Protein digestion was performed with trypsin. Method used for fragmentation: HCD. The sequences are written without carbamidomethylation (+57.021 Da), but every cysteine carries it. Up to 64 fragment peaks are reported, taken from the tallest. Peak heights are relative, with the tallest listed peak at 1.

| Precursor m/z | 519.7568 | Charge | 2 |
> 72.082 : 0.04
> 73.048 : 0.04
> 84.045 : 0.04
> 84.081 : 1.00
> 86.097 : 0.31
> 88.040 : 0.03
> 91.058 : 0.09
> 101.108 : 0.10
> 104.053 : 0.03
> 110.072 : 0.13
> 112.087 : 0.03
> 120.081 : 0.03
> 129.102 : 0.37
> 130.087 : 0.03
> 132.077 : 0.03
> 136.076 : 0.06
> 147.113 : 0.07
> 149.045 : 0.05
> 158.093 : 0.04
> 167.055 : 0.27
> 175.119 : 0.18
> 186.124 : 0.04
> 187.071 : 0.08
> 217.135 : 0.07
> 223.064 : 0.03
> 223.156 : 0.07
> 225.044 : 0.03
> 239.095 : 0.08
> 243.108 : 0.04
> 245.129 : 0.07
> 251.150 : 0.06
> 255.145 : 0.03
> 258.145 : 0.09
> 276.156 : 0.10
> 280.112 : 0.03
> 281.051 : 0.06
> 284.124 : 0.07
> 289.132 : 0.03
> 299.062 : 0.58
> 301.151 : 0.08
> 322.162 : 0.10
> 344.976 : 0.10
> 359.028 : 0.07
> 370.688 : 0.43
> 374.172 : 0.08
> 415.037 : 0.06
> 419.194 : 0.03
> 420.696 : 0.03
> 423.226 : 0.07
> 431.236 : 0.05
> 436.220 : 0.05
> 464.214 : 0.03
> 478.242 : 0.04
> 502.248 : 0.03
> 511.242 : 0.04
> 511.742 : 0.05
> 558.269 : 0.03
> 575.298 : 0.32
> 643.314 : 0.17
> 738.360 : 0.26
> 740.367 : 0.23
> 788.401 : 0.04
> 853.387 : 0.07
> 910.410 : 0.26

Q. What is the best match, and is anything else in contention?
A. KGDYPTAMR [99%]

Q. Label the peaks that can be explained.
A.
175.119  y1
478.242  y4
575.298  y5
738.360  y6
853.387  y7
910.410  y8
186.124  b2
301.151  b3
464.214  b4
158.093  y1-NH3
289.132  y2-NH3
558.269  y5-NH3
284.124  b3-NH3
101.108  a1
436.220  a4
511.242  precursor-NH3^2
84.081  imm(K-NH3)
88.040  imm(D)
104.053  imm(M)
112.087  imm(R-NH3)
136.076  imm(Y)
511.742  precursor-NH3^2 iso1

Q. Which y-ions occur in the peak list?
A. y1, y4, y5, y6, y7 and y8.

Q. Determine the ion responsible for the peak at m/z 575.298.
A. m/z 575.298 is identified as y5, representing the last 5 residues (PTAMR), charge 1+.

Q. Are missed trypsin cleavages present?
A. 1, on the C-terminal side of K1.